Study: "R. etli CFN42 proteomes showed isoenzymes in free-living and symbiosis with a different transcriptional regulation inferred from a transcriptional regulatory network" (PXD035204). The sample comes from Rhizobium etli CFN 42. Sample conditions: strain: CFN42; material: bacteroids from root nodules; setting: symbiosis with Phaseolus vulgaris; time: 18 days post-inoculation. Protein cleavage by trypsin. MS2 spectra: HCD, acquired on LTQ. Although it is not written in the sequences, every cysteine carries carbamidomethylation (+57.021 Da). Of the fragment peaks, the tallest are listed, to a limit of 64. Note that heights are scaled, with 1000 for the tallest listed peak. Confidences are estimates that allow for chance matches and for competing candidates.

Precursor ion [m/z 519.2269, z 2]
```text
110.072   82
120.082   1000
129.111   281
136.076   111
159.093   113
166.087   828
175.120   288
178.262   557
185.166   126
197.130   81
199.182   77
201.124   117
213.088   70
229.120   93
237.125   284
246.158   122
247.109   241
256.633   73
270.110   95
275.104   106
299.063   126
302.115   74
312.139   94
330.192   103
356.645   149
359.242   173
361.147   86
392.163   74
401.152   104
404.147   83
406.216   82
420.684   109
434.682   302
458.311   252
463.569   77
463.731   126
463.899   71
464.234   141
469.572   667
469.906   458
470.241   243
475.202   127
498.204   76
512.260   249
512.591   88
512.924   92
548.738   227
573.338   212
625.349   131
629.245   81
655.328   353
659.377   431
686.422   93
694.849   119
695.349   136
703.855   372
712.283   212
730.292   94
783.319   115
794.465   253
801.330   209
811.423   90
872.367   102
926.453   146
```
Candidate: MGPDPMTAAF (prob. 99%)
Mods: none
Calculated mass: 1036.4358 Da
Mass error: +3.3 ppm
Share of listed intensity explained: 26%
Bonds covered: 6 of 9
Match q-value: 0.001
Source protein: Probable oxidoreductase protein, aldo/keto reductase family (RHE_CH03966, Q2K375)
Residues whose order the peaks leave open: M1-D4
Labelled peaks: 120.082 imm F; 166.087 y(1); 237.125 y(2); 712.283 b(7)-H2O; 801.330 b(8); 783.319 b(8)-H2O; 401.152 b(4); 872.367 b(9); 270.110 int GPD; 730.292 b(7); 629.245 b(6); 498.204 b(5)